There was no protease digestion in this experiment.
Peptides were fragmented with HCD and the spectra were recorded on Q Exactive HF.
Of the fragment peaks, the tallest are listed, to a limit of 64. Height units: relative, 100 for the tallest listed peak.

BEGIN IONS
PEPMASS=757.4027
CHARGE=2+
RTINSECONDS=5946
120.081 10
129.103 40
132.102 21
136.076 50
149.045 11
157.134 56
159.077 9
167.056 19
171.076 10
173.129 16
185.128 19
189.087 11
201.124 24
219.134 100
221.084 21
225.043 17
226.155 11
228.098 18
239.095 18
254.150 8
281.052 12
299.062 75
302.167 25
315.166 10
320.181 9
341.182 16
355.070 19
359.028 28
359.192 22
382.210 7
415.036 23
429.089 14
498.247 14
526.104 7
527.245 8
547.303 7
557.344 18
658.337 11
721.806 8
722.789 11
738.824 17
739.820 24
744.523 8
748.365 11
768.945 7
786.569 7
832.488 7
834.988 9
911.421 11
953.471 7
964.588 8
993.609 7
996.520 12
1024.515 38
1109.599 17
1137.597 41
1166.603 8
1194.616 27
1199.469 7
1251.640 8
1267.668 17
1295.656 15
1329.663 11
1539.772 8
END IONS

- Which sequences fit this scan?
  ALYEDRYLLGTSL
Est. probability: 99%

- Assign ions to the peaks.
  132.102 (y(1)) | 136.076 (Imm-Y) | 157.134 (a(2)) | 159.077 (int GT) | 171.076 (int TS-H2O) | 185.128 (b(2)) | 189.087 (int TS) | 201.124 (y(2)-H2O) | 219.134 (y(2)) | 302.167 (y(3)-H2O) | 320.181 (y(3)) | 359.192 (y(4)-H2O) | 748.365 (b(6)) | 911.421 (b(7)) | 996.520 (a(8)) | 1024.515 (b(8)) | 1109.599 (a(9)) | 1137.597 (b(9)) | 1166.603 (y(10)) | 1194.616 (b(10)) | 1267.668 (a(11)) | 1295.656 (b(11)) | 1329.663 (y(11))

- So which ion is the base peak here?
  m/z 219.134: y(2), the last 2 residues (SL), charge 1+.